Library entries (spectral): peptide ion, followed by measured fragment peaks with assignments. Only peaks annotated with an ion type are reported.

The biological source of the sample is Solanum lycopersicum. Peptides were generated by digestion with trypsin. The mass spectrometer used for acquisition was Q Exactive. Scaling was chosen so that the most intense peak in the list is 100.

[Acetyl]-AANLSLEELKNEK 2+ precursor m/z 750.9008
Peak: 114.06 / 6 "b1"
Peak: 129.10 / 44 "y1-H2O"
Peak: 130.09 / 16 "y1-NH3"
Peak: 147.11 / 30 "y1"
Peak: 157.10 / 6 "a2"
Peak: 173.13 / 6 "int(LS-CO)"
Peak: 185.09 / 59 "b2"
Peak: 186.09 / 62 "int(AN)"
Peak: 201.12 / 16 "int(LS)"
Peak: 271.14 / 6 "a3"
Peak: 299.14 / 100 "b3"
Peak: 390.20 / 24 "y3"
Peak: 412.22 / 32 "b4"
Peak: 481.24 / 8 "b5-H2O"
Peak: 518.30 / 19 "y4"
Peak: 545.29 / 8 "y9++"
Peak: 631.38 / 24 "y5"
Peak: 658.86 / 6 "y11++"
Peak: 742.39 / 7 "parent-NH3++"
Peak: 760.42 / 21 "y6"
Peak: 889.47 / 42 "y7"
Peak: 1002.54 / 38 "y8"
Peak: 1071.56 / 6 "y9-H2O"
Peak: 1089.58 / 90 "y9"
Peak: 1202.66 / 16 "y10"
P(correct): 99%

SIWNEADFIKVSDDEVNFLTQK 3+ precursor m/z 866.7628
Peak: 120.08 / 16 "imm F"
Peak: 129.10 / 31 "y1-H2O"
Peak: 130.09 / 2 "y1-NH3"
Peak: 147.11 / 6 "y1"
Peak: 159.09 / 88 "imm W"
Peak: 173.13 / 100 "a2"
Peak: 201.12 / 18 "b2"
Peak: 230.11 / 4 "int(TQ)"
Peak: 244.09 / 5 "int(NE)"
Peak: 257.16 / 5 "y2-H2O"
Peak: 258.14 / 7 "y2-NH3"
Peak: 263.10 / 2 "int(DF)"
Peak: 275.17 / 7 "y2"
Peak: 301.13 / 14 "int(WN)"
Peak: 334.14 / 9 "int(ADF)"
Peak: 376.22 / 27 "y3"
Peak: 387.20 / 2 "b3"
Peak: 430.17 / 9 "int(WNE)"
Peak: 447.22 / 2 "int(ADFI)"
Peak: 489.30 / 11 "y4"
Peak: 630.29 / 5 "b5"
Peak: 636.37 / 8 "y5"
Peak: 733.39 / 2 "y6-NH3"
Peak: 750.42 / 18 "y6"
Peak: 761.89 / 10 "y13++"
Peak: 849.49 / 10 "y7"
Peak: 891.96 / 3 "y15++"
Peak: 892.47 / 4 "y15++ M+1"
Peak: 949.48 / 4 "y16++"
Peak: 978.52 / 7 "y8"
Peak: 984.99 / 8 "y17++"
Peak: 1049.52 / 8 "y18++"
Peak: 1093.55 / 12 "y9"
Peak: 1098.04 / 4 "y19-NH3++"
Peak: 1103.53 / 4 "b19-NH3++"
Peak: 1106.54 / 13 "y19++"
Peak: 1191.08 / 4 "y20-NH3++"
Peak: 1199.58 / 8 "y20++"
Peak: 1200.09 / 14 "y20++ M+1"
Peak: 1208.58 / 7 "y10"
Peak: 1278.59 / 2 "y11-NH3"
Peak: 1295.61 / 32 "y11"
Peak: 1377.66 / 2 "y12-NH3"
Peak: 1394.69 / 24 "y12"
Peak: 1505.74 / 2 "b13"
Peak: 1522.78 / 16 "y13"
Peak: 1635.87 / 2 "y14"
P(correct): 99%

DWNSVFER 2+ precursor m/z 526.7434
Peak: 120.08 / 21 "imm F"
Peak: 158.09 / 2 "y1-NH3"
Peak: 159.09 / 10 "imm W"
Peak: 175.12 / 44 "y1"
Peak: 202.08 / 5 "int(NS)"
Peak: 274.12 / 92 "a2"
Peak: 277.12 / 4 "int(FE)"
Peak: 284.10 / 26 "b2-H2O"
Peak: 287.14 / 3 "y2-NH3"
Peak: 301.15 / 5 "int(NSV)"
Peak: 302.11 / 23 "b2"
Peak: 304.16 / 3 "y2"
Peak: 434.21 / 10 "y3-NH3"
Peak: 451.23 / 29 "y3"
Peak: 550.30 / 18 "y4"
Peak: 637.33 / 49 "y5"
Peak: 733.36 / 4 "y6-H2O"
Peak: 734.35 / 28 "y6-NH3"
Peak: 751.37 / 100 "y6"
P(correct): 99%

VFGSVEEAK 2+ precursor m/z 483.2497
Peak: 120.08 / 100 "imm F"
Peak: 129.10 / 16 "y1-H2O"
Peak: 130.09 / 5 "y1-NH3"
Peak: 147.11 / 9 "y1"
Peak: 177.10 / 3 "int(FG-CO)"
Peak: 200.14 / 3 "y2-H2O"
Peak: 201.12 / 2 "y2-NH3"
Peak: 205.10 / 3 "int(FG)"
Peak: 218.15 / 20 "y2"
Peak: 219.15 / 58 "a2"
Peak: 226.12 / 12 "int(GSV-H2O)"
Peak: 229.12 / 2 "int(VE)"
Peak: 241.08 / 2 "int(EE-H2O)"
Peak: 244.13 / 3 "int(GSV)"
Peak: 247.14 / 6 "b2"
Peak: 259.09 / 3 "int(EE)"
Peak: 329.18 / 8 "y3-H2O"
Peak: 330.13 / 2 "int(EEA)"
Peak: 347.19 / 9 "y3"
Peak: 358.16 / 2 "int(VEE)"
Peak: 458.23 / 3 "y4-H2O"
Peak: 476.24 / 10 "y4"
Peak: 575.31 / 3 "y5"
Peak: 662.34 / 10 "y6"
Peak: 701.34 / 2 "y7-H2O"
Peak: 719.36 / 60 "y7"
Peak: 866.43 / 21 "y8"
P(correct): 99%